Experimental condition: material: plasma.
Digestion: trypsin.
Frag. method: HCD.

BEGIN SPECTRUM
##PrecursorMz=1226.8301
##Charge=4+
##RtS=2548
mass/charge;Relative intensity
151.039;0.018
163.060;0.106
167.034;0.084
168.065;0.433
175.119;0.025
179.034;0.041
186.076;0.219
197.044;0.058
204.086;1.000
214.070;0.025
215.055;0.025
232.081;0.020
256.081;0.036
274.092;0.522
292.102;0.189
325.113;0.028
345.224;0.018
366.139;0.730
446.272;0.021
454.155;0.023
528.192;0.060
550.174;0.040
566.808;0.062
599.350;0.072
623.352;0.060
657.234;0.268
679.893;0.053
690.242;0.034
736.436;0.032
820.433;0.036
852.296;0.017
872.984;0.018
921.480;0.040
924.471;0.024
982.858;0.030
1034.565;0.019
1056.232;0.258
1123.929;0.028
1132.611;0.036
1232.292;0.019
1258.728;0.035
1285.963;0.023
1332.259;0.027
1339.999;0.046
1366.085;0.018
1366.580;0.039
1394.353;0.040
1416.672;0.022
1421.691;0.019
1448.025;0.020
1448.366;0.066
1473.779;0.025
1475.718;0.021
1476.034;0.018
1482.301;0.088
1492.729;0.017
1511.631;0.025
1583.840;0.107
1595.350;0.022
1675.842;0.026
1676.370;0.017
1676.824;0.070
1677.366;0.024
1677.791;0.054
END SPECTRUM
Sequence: LSLHRPALEDLLLGSEANLTC(cam)TLTGLR plus an N-glycan near 1940 Da; its composition is open, taking the precursor as the M+1 isotope peak
Est. probability: 0.90
Precursor neutral mass: 4903.291 Da
Fragment assignments: HexNAc-2H2O oxonium = 168.065 | y1 = 175.119 | HexNAc-H2O oxonium = 186.076 | HexNAc oxonium = 204.086 | y3 = 345.224 | HexHexNAc oxonium = 366.139 | y4 = 446.272 | Hex2HexNAc oxonium = 528.192 | b10 2+ = 566.808 | b11 2+ = 623.352 | b12 2+ = 679.893 | b13 2+ = 736.436 | y7 = 820.433 | b16 2+ = 872.984 | y8 = 921.480 | y9 = 1034.565 | Y1 3+ = 1056.232 | Y2 3+ = 1123.929 | b10 = 1132.611 | y14-NH3 = 1475.718 | Y0 2+ = 1482.301 | y14 = 1492.729 | Y1 2+ = 1583.840